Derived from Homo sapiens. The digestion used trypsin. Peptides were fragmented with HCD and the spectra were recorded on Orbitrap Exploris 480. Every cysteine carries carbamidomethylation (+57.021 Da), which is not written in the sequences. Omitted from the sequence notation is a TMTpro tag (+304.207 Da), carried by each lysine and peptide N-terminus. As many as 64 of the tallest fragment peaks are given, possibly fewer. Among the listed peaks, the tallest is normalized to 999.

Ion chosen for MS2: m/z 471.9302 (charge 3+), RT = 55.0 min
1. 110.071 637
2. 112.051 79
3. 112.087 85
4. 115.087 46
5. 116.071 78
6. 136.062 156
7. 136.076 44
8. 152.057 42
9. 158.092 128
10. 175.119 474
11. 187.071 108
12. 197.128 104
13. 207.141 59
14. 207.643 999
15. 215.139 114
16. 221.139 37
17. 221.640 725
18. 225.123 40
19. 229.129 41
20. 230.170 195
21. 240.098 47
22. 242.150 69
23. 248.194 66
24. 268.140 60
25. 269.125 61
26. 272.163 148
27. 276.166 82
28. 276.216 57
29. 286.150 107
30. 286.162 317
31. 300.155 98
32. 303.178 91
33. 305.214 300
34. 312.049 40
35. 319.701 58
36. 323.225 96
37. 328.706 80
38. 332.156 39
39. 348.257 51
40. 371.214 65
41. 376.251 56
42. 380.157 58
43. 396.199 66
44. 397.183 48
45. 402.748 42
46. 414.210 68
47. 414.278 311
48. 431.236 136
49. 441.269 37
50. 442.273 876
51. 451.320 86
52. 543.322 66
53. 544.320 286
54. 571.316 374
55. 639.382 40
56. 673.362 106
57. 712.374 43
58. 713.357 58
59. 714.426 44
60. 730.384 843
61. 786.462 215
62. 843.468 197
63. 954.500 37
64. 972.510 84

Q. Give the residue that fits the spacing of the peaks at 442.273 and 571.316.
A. Subtraction gives 129.043, which matches the residue mass of glutamate (E) (129.043).

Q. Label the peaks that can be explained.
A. 175.12 -> y1 +R, 303.18 -> y2 +Q, 431.24 -> y3 +Q, 544.32 -> y4 +L, 673.36 -> y5 +E, 730.38 -> y6 +G, 843.47 -> y7 +I, 972.51 -> y8 +E, 442.27 -> b1 +H, 221.64 -> b1^2+, 571.32 -> b2 +E, 286.16 -> b2^2+, 371.21 -> b4^2+ +IG, 158.09 -> y1-NH3, 286.15 -> y2-NH3, 414.21 -> y3-NH3, 712.37 -> y6-H2O, 713.36 -> y6-NH3, 954.50 -> y8-H2O, 414.28 -> a1, 543.32 -> a2, 187.07 -> internal GE, 242.15 -> internal LQ, 300.16 -> internal EIG, 110.07 -> H immonium, 112.09 -> R-NH3 immonium, 305.21 -> whole tag

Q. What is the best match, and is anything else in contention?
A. HEIGELQQR (confidence 0.99)

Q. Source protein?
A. TATA element modulatory factor (TMF1, P82094), residues 741 to 749.